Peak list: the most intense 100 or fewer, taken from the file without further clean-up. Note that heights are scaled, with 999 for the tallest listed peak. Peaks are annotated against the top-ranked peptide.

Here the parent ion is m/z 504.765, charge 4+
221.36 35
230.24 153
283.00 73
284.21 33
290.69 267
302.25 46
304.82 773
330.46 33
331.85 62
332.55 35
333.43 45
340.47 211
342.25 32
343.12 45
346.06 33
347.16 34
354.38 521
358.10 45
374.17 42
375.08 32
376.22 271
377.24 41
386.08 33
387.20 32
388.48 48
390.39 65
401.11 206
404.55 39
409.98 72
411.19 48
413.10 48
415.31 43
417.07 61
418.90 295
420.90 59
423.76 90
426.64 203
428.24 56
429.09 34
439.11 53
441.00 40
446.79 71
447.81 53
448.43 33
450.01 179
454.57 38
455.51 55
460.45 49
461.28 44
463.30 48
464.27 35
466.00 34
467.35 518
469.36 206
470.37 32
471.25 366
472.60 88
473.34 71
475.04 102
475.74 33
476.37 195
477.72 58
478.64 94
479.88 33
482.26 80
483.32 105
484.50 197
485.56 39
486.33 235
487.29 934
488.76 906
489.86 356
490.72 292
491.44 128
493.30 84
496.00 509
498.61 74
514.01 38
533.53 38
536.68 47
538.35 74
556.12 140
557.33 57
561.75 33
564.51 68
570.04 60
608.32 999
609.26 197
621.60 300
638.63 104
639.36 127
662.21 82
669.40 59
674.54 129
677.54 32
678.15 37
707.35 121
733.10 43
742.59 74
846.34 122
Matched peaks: [(556.12, "y4"), (496.00, "y8 2+"), (621.60, "y10 2+"), (662.21, "b4"), (674.54, "b10 2+")]
Matches:
#1 [TMT6plex]-VGM[Oxidation]EINHLHALFM[Oxidation]SR (fairly high)
Molecular formula: C85[13C]4H143N24[15N]O24S2; Monoisotopic mass: 2015.0284 Da; Intensity explained: 8%; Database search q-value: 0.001; Species: Homo sapiens

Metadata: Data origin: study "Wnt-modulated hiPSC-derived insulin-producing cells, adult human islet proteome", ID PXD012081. The biological material was derived from Homo sapiens. Sample details: run type: fraction series; material: hiPSC-derived pancreatic endocrine cells and adult pancreatic islets (mixed in TMT pool); extract: basic pH reversed-phase peptide fraction. The digesting enzyme was trypsin. Instrument and fragmentation method: Orbitrap Fusion, CID. Expect fragment mass errors of up to 0.5 m/z.